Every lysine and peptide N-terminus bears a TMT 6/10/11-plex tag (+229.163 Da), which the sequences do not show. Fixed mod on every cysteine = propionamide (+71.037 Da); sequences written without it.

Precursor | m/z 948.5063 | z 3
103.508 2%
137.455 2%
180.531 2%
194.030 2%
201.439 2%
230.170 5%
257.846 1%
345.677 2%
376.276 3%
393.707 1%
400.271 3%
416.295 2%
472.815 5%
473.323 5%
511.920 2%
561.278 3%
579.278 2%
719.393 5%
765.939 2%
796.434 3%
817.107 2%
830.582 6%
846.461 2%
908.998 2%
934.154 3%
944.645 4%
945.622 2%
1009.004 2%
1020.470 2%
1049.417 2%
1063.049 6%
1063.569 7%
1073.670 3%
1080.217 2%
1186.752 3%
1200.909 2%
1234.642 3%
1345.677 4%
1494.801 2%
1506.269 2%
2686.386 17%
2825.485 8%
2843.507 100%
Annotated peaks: 376.276 = y1 | 830.582 = y3 | 944.645 = y4 | 472.815 = y4++ | 1073.670 = y5 | 1186.752 = y6 | 1063.049 = y14++ | 400.271 = b2 | 719.393 = b4 | 1020.470 = b7 | 1234.642 = b17++ | 796.434 = y9-H2O++ | 473.323 = a3 | 2843.507 = parent | 230.170 = tag ion
Potential peptides:
1. GITW(+31.99)GEDTLMEYLENPKK (0.40)
Observed mass: 2842.497 Da

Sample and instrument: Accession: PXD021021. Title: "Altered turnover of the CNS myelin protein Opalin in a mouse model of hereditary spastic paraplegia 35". Origin (species): Mus musculus. Conditions of this sample: material: brain myelin; mixed conditions: wild type and FA2H knockout at 6, 13 and 17 months. Proteins were subjected to digestion with trypsin. Mass spectrometer used: LTQ Orbitrap Velos. Multiply charged fragments may be listed at their singly charged m/z, since the data were charge-deconvoluted.